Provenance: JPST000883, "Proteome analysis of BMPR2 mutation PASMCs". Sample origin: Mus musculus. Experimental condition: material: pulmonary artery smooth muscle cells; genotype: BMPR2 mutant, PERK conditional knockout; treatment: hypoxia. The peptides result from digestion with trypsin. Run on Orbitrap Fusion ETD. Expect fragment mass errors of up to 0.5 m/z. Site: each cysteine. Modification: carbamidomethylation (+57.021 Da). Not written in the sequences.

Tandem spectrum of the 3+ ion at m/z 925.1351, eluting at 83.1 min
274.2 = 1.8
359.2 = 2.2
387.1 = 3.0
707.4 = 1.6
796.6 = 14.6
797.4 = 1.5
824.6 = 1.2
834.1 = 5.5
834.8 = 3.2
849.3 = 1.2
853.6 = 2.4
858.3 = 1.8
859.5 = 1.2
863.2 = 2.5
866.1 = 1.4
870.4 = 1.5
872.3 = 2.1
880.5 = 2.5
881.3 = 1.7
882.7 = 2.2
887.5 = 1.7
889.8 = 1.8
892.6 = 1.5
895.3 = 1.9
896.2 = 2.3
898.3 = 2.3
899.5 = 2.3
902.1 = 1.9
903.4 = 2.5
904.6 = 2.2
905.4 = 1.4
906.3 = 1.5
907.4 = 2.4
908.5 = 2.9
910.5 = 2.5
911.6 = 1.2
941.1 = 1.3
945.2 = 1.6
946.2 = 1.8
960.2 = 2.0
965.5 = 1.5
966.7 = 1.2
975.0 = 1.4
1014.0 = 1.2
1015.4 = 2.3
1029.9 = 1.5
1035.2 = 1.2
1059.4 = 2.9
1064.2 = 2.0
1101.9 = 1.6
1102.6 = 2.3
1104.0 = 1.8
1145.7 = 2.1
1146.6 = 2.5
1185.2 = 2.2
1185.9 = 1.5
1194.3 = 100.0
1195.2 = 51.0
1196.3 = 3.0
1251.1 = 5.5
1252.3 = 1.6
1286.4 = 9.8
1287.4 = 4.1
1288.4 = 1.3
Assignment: AMALPSSGEGLAFFTFPNIDSPTKFK 0.90
Mods: none
Formula: C129H193N29O37S
Monoisotopic mass: 2772.3833 Da
Precursor mass error: +0.1 ppm
Share of listed intensity explained: 47%
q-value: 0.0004
Taxon: Mus musculus
Precursor neutral mass: 2772.383 Da
Order taken from the database: A1-M2, A3-L4, S6-L11, A12-F16, N18-K26
Fragment ions:
ion	m/z
a4	359.2
b4	387.1
y22^3+	796.6
b17^2+	863.2
y15^2+	880.5
y21^2+	1145.7
y10	1146.6
y22-H2O^2+	1185.2
y22^2+	1194.3
y24^2+	1286.4